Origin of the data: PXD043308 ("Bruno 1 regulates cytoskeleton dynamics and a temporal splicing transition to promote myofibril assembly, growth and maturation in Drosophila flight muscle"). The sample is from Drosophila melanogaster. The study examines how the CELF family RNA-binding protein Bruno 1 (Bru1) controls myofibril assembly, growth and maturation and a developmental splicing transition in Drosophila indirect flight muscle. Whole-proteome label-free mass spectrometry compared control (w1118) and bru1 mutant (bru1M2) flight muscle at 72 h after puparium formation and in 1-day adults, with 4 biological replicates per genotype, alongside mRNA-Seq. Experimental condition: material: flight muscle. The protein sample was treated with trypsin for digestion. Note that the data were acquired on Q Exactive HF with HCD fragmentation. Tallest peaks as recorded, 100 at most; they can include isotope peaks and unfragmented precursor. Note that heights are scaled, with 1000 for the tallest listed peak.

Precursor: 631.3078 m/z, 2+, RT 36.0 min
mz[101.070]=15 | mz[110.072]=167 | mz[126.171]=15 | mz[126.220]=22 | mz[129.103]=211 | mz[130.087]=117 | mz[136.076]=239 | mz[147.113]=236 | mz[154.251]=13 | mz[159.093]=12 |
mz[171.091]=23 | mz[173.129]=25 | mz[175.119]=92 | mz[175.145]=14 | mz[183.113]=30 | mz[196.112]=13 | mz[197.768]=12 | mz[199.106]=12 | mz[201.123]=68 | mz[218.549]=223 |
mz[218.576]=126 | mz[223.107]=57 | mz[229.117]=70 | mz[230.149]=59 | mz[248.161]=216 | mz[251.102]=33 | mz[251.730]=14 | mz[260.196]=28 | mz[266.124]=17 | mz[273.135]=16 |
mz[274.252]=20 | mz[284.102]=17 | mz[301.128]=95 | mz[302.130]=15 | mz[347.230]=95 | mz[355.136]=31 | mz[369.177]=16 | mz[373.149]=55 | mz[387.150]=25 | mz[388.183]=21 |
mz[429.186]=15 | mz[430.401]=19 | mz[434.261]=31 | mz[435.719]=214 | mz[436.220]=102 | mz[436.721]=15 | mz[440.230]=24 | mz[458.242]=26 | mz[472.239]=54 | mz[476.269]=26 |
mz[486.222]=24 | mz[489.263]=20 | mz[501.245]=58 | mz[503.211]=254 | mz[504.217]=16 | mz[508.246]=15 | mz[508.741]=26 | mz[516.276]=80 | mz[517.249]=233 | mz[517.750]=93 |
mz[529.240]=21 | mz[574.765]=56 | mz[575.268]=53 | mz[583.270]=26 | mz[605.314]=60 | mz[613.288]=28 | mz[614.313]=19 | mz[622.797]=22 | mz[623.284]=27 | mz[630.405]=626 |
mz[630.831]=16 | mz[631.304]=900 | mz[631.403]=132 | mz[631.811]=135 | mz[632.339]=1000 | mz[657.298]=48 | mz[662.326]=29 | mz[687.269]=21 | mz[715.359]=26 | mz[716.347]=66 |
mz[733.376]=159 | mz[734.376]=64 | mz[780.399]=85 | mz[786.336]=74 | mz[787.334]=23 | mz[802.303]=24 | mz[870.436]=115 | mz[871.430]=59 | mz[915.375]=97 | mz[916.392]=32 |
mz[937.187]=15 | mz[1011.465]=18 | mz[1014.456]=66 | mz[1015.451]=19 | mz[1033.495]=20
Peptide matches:
* LDYHQEEVTK, probability 99%
Precursor error: +1.9 ppm
Intensity explained: 56%
Cleavages seen: 9 of 9
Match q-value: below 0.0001
Protein: SD01637p (Paip1, Q7K581)
Species: Drosophila melanogaster
Observed mass: 1260.601 Da
Residues the ladder does not order: none
Explained peaks:
Imm-Q 101.070
Imm-H 110.072
y1-H2O 129.103
y1-NH3 130.087
Imm-Y 136.076
y1 147.113
a2 201.123
b2 229.117
y2-H2O 230.149
y2 248.161
int(HQ) 266.124
int(YH-CO) 273.135
int(YH) 301.128
int(YH) iso1 302.130
y3 347.230
int(QEE) 387.150
int(YHQ) 429.186
y7++ 435.719
y7++ iso1 436.220
y7++ iso2 436.721
y4 476.269
int(QEEV) 486.222
a4 501.245
y8-H2O++ 508.246
y8-NH3++ 508.741
y8++ 517.249
y8++ iso1 517.750
b4 529.240
y9++ 574.765
y9++ iso1 575.268
y5 605.314
prec-NH3++ 622.797
prec++ 631.304
prec++ iso1 631.811
b5 657.298
y6-H2O 715.359
y6-NH3 716.347
y6 733.376
y6 iso1 734.376
b6 786.336
b6 iso1 787.334
y7 870.436
b7 915.375
b8 1014.456
b8 iso1 1015.451
y8 1033.495